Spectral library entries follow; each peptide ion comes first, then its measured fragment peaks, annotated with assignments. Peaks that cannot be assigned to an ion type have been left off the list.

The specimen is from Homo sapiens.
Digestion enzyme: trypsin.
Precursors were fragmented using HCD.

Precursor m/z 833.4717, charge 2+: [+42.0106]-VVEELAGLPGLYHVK
129.103  6 <y1-H2O>
136.076  18 <Imm-Y>
143.119  8 <int. GL-CO>
147.113  12 <y1>
171.114  5 <int. GL>
201.125  5 <int. VE-CO>
211.146  8 <int. LP>
229.120  16 <int. VE>
237.136  5 <int. HV>
241.156  7 <b2>
246.182  4 <y2>
259.094  25 <int. EE>
358.163  27 <int. VEE>
370.199  25 <b3>
383.243  16 <y3>
499.242  45 <b4>
546.308  16 <y4>
568.288  16 <int. PGLYH>
612.329  22 <b5>
683.368  8 <b6>
740.389  12 <b7>
813.468  100 <y7>
926.548  14 <y8>
983.576  51 <y9>
1054.613  49 <y10>
1167.687  8 <y11>
Confidence in the match: firm, 99%

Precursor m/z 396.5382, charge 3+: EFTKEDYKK
101.108  2 <Imm-K>
102.055  22 <a1>
120.081  38 <Imm-F>
129.102  100 <y1-H2O>
130.087  19 <y1-NH3>
136.076  55 <Imm-Y>
147.113  21 <y1>
211.125  2 <y3-NH3 2+>
219.640  12 <y3 2+>
249.123  5 <a2>
257.196  2 <y2-H2O>
275.208  6 <y2>
373.172  3 <int. KED>
438.276  4 <y3>
456.245  3 <y7 2+>
664.329  4 <y5-H2O>
682.346  6 <y5>
732.321  4 <b6-H2O>
Confidence in the match: firm, 99%